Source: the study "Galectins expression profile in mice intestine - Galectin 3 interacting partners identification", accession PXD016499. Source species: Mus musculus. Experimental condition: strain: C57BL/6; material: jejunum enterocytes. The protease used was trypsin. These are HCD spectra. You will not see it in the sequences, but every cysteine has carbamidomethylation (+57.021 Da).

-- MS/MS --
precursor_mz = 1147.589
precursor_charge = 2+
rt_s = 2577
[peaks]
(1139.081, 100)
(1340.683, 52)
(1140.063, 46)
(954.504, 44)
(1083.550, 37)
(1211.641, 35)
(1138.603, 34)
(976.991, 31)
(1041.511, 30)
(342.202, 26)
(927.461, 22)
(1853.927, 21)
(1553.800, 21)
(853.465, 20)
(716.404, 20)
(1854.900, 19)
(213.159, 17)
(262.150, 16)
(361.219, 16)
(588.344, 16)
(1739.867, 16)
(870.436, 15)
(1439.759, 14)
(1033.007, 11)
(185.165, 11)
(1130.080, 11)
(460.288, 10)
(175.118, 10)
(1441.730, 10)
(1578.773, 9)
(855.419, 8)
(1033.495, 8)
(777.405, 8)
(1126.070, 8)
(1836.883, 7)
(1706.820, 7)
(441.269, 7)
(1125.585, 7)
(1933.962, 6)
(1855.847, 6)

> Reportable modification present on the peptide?
Nope.

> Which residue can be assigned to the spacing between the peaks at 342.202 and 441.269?
The match is valine (V): gap 99.067, residue mass 99.068.

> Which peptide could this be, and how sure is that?
LVEVNGENVEKETHQQVVSR - 0.99

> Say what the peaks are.
y1 = 175.118, y2 = 262.150, y3 = 361.219, y4 = 460.288, y5 = 588.344, y6 = 716.404, y7 = 853.465, y12 = 1439.759, y13 = 1553.800, y13²⁺ = 777.405, y15 = 1739.867, y15²⁺ = 870.436, y16²⁺ = 927.461, y17²⁺ = 976.991, y18²⁺ = 1041.511, b2 = 213.159, b3 = 342.202, b4 = 441.269, b8 = 855.419, b14 = 1578.773, b15 = 1706.820, b17 = 1933.962, y16-NH3 = 1836.883, y18-NH3²⁺ = 1033.007, a2 = 185.165, precursor-NH3²⁺ = 1139.081

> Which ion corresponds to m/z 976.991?
Ion: y17²⁺. m/z: 976.991. Corresponds to the last 17 residues (VNGENVEKETHQQVVSR), charge 2+.

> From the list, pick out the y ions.
y1, y2, y3, y4, y5, y6, y7, y12, y13, y15, y16, y17 and y18.